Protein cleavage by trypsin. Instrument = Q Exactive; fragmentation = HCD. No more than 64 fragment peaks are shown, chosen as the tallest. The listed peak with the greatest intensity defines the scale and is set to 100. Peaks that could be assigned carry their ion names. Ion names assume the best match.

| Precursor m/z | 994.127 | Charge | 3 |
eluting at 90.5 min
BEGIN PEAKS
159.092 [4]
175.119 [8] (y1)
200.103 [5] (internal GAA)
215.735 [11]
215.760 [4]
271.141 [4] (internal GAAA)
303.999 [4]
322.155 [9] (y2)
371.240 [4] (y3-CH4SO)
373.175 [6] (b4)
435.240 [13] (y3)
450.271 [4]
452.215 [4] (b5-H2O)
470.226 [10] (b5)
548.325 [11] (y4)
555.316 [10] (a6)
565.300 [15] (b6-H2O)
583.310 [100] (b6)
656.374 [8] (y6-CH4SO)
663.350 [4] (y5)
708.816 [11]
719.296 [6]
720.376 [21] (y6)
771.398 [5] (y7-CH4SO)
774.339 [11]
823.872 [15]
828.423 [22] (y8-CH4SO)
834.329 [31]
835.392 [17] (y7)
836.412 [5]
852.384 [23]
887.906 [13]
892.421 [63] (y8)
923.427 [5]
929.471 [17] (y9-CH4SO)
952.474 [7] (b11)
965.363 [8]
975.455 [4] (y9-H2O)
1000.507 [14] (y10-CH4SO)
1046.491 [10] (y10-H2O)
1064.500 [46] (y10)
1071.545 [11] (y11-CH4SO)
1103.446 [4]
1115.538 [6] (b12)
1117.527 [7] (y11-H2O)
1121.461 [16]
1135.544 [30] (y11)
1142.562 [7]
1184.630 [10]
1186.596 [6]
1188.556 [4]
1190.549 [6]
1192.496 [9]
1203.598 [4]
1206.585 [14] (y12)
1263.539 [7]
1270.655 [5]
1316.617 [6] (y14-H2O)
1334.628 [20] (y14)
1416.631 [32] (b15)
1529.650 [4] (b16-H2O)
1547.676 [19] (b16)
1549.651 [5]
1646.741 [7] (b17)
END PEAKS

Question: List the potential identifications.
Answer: IGDSPIPGSGAYADDMVGAAAATGDGDILM[Oxidation]R (0.99)

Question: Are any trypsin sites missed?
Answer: Zero.

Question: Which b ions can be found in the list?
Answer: b4, b5, b6, b11, b12, b15, b16 and b17.

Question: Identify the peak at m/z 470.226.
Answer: The m/z 470.226 peak is b5, meaning the first 5 residues (IGDSP), charge 1+.